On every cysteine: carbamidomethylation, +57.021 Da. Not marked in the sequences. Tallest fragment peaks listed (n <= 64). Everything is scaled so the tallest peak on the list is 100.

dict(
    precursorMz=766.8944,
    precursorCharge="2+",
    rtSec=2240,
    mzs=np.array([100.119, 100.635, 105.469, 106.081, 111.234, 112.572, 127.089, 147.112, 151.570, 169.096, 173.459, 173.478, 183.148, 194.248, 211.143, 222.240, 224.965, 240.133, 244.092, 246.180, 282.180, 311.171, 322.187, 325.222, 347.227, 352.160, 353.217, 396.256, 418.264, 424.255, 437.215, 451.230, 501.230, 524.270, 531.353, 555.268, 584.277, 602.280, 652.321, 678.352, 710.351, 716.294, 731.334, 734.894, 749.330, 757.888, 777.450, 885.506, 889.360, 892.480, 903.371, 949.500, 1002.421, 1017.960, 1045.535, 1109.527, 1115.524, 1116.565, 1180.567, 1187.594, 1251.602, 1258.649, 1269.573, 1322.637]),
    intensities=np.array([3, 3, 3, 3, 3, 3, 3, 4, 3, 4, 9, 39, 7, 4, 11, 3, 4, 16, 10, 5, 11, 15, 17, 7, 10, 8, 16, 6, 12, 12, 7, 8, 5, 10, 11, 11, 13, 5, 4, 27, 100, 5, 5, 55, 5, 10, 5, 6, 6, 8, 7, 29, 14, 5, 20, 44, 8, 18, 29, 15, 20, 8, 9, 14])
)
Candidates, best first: {"LPAAACGDM(ox)VLATVK": "99%"}
PTMs: oxidation on M9
Calculated mass: 1531.7738 Da
Precursor error: +0.3 ppm
Explained intensity: 71%
Bonds covered: 14 of 14
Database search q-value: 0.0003
From protein: 60S ribosomal protein L23 (rpl23a, B6JXG0)
Taxon: Schizosaccharomyces japonicus
Order not fixed by the main ion series: none
Matched peaks: 147.11 y1 | 169.10 int PA | 183.15 a2 | 211.14 b2 | 240.13 int PAA | 246.18 y2 | 282.18 b3 | 311.17 int PAAA | 325.22 a4 | 347.23 y3 | 353.22 b4 | 396.26 a5 | 418.26 y4 | 424.26 b5 | 531.35 y5 | 555.27 y10 2+ | 678.35 y14-CH4SO 2+ | 710.35 y14 2+ | 734.89 p-CH4SO 2+ | 757.89 p-H2O 2+ | 777.45 y7 | 885.51 y9-CH4SO | 892.48 y8 | 903.37 b9 | 949.50 y9 | 1045.54 y10-CH4SO | 1109.53 y10 | 1115.52 b11 | 1116.57 y11-CH4SO | 1180.57 y11 | 1251.60 y12 | 1258.65 y13-CH4SO | 1322.64 y13

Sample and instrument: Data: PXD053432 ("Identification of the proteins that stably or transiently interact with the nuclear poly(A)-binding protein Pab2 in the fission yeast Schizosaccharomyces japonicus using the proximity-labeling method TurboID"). Sampled organism(s): Schizosaccharomyces japonicus. The sample: material: vegetative cells; genotype: Pab2-TurboID fusion; treatment: bait: Pab2-TurboID proximity labeling; extract: streptavidin enrichment of biotinylated proteins. Enzymatic digestion was performed using trypsin. Instrument: Orbitrap Fusion; fragmentation: HCD.